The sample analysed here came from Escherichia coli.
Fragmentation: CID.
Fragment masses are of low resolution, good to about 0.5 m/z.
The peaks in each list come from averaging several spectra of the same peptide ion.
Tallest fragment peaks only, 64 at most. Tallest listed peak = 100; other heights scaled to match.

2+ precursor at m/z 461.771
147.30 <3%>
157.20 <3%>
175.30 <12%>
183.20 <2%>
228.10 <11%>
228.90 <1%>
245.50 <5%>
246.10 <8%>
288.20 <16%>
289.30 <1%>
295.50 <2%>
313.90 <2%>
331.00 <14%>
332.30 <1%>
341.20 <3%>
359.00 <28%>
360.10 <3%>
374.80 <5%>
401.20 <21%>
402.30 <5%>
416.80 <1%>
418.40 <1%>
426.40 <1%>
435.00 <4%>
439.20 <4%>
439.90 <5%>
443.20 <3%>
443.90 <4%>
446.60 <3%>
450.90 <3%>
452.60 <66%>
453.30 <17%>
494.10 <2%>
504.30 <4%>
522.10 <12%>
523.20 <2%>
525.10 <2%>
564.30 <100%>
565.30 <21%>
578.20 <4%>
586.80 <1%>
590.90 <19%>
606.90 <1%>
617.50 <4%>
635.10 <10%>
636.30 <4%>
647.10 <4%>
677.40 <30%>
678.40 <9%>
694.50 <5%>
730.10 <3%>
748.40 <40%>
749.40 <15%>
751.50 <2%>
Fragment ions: 288.20 = y2 +LR, 401.20 = y3 +L, 564.30 = y4 +Y, 677.40 = y5 +I, 748.40 = y6 +A, 246.10 = b3 +SSA, 522.10 = b5 +IY, 228.10 = b3-H2O, 341.20 = b4-H2O, 504.30 = b5-H2O, 452.60 = p-H2O^2, 402.30 = y3 iso1, 523.20 = b5 iso1, 565.30 = y4 iso1, 678.40 = y5 iso1, 749.40 = y6 iso1
First choice: SSAIYLLR
Posterior probability: 99%
PTMs: none
Calculated mass: 921.5284 Da
Bonds covered: 5 of 7
Organism: Escherichia coli